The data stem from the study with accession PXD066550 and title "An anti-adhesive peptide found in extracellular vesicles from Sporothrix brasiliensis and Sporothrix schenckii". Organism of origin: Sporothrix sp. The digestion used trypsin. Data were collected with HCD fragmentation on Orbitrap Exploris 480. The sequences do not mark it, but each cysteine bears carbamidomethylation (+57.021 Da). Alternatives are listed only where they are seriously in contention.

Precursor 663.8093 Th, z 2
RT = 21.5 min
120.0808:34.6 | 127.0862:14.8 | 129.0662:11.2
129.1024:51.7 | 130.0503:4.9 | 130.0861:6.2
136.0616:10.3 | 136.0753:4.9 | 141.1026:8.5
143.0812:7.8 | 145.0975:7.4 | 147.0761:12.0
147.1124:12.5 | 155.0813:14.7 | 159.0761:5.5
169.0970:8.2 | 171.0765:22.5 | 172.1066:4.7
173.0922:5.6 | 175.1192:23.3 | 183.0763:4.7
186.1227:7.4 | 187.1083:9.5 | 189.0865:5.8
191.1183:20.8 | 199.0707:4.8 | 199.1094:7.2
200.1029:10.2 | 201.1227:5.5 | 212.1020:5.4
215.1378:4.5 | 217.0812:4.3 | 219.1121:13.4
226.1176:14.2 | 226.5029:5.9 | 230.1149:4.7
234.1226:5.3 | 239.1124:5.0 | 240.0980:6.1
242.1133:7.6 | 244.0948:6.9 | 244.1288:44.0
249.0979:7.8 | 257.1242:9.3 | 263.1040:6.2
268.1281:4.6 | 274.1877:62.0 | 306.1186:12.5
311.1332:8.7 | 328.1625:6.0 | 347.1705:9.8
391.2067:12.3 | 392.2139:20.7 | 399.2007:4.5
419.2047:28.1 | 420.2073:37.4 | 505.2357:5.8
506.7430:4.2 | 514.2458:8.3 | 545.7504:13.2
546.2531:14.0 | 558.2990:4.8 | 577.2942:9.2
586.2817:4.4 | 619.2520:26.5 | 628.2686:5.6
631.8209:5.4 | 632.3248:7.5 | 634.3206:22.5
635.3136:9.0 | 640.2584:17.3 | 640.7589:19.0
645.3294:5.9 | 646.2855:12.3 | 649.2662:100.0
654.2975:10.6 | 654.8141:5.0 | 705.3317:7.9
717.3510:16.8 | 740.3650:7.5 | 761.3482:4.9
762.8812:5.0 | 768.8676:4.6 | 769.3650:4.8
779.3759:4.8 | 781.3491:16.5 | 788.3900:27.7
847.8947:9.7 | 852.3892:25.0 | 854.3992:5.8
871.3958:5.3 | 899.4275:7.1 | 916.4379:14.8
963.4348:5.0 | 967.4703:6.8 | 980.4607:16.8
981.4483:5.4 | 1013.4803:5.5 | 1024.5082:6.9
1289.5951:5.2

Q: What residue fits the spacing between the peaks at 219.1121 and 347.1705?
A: The separation is 128.0584, consistent with glutamine (Q) at residue mass 128.0586.

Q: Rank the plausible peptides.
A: FAQQAM[+15.9949]GTSDVR, almost certain, 99%

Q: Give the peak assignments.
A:
120.0808 imm. F
175.1192 y1
191.1183 a2
219.1121 b2
274.1877 y2
328.1625 int. AQQ
347.1705 b3
399.2007 int. AQQA
545.7504 y10-H2O++
546.2531 y10-NH3++
577.2942 y5
634.3206 y6
654.8141 precursor-H2O++
717.3510 y7-CH4SO
781.3491 y7
788.3900 y8-CH4SO
852.3892 y8
963.4348 y9-NH3
980.4607 y9